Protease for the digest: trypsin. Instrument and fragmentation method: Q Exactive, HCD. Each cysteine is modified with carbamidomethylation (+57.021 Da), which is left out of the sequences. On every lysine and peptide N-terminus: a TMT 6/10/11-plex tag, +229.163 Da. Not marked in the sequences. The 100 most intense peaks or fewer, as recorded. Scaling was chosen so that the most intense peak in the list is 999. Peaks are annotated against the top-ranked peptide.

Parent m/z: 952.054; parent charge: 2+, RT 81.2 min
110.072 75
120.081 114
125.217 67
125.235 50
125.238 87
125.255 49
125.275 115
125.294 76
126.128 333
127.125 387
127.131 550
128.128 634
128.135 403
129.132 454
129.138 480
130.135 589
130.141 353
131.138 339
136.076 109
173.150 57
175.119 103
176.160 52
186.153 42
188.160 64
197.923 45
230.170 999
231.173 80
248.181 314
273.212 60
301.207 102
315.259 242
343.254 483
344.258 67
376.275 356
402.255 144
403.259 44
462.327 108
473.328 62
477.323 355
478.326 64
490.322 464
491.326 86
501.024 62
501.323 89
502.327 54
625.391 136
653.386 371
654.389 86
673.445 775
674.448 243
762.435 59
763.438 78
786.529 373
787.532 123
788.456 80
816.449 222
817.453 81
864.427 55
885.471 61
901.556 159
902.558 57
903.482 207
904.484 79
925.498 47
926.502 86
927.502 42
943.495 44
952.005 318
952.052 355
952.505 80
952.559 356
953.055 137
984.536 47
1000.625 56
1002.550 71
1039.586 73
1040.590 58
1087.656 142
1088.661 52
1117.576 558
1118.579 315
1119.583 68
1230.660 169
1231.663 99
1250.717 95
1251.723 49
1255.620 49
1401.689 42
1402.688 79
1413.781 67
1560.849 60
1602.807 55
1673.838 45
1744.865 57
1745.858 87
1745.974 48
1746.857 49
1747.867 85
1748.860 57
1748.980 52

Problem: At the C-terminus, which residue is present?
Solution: Lysine [K].

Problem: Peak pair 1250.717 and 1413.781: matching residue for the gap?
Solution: The gap amounts to 163.064; the matching residue is tyrosine (Y) at residue mass 163.063.

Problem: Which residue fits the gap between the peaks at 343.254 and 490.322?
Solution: The interval measures 147.068 and matches phenylalanine (F), residue mass 147.068.

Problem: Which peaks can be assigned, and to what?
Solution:
y1 376.28
y2 477.32
y4 673.45
y5 786.53
y6 901.56
y7 1000.63
y8 1087.66
y9 1250.72
y10 1413.78
y11 1560.85
b1 343.25
b2 490.32
b3 653.39
b4 816.45
b5 903.48
b6 1002.55
b7 1117.58
b8 1230.66
b5-H2O 885.47
b6-H2O 984.54
a1 315.26
a2 462.33
a3 625.39
a4 788.46
precursor²⁺ 952.05
immonium F 120.08
immonium Y 136.08
cleaved tag 230.17
tag reporter 126.13
tag reporter 127.13
tag reporter 127.13
tag reporter 128.13
tag reporter 128.14
tag reporter 129.13
tag reporter 129.14
tag reporter 130.14
tag reporter 130.14
tag reporter 131.14
cleaved tag iso1 231.17
b1 iso1 344.26
y2 iso1 478.33
b2 iso1 491.33
b3 iso1 654.39
y4 iso1 674.45
y5 iso1 787.53
b4 iso1 817.45
y6 iso1 902.56
b5 iso1 904.48
precursor²⁺ iso1 952.56
precursor²⁺ iso2 953.06
y8 iso1 1088.66
b7 iso1 1118.58
b7 iso2 1119.58
b8 iso1 1231.66
y9 iso1 1251.72

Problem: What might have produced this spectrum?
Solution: LFYYSVDLPVTK [99%]

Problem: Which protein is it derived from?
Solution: NADH dehydrogenase [ubiquinone] 1 beta subcomplex subunit 10 (NDUFB10, A0A8C4ZD04), residues 36 to 47.

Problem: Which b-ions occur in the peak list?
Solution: b1, b2, b3, b4, b5, b6, b7 and b8.

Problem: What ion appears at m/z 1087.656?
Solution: The annotation at m/z 1087.656 is y8, which stands for the last 8 residues (SVDLPVTK), charge 1+.